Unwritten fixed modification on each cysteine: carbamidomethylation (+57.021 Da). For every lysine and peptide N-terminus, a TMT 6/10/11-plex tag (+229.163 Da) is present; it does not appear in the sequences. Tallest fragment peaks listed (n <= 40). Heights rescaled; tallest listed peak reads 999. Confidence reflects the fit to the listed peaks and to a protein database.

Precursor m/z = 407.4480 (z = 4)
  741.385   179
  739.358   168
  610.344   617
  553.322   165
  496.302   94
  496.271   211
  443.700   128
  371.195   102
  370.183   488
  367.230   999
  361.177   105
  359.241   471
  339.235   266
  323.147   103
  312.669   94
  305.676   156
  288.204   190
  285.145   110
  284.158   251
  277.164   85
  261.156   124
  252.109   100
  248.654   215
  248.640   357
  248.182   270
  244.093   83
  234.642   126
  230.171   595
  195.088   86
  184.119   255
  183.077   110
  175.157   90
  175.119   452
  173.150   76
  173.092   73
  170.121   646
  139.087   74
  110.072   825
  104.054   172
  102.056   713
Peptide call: HEAGDM[Oxidation]MGGHAIR [99%]
Mods: oxidation on M6 | Calculated mass: 1625.7605 Da | Cleavages seen: 12 of 12 | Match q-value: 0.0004 | Source protein: Cathepsin B (Ctsb, P10605) | Location: 269-281 | Species: Mus musculus
Peaks accounted for: 102.06 = Imm-E; 104.05 = Imm-M; 110.07 = Imm-H; 175.12 = y1; 184.12 = b1++; 195.09 = internal-GH; 230.17 = whole tag; 244.09 = internal-AGD; 248.64 = b2++; 248.65 = y4++; 252.11 = internal-GGH; 277.16 = y5++; 284.16 = b3++; 288.20 = y2; 305.68 = y6++; 312.67 = b4++; 323.15 = internal-GGHA; 339.24 = a1; 359.24 = y3; 361.18 = b5-H2O++; 367.23 = b1; 370.18 = b5++; 371.20 = y7++; 443.70 = b6++; 496.27 = b2; 496.30 = y4; 553.32 = y5; 610.34 = y6; 739.36 = b5; 741.39 = y7

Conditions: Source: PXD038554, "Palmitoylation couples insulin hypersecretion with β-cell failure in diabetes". This one is from Mus musculus. Sample conditions: material: pancreatic islets; extract: acyl-RAC palmitoylated protein enrichment. Digestion: trypsin. Spectra were acquired on Q Exactive HF.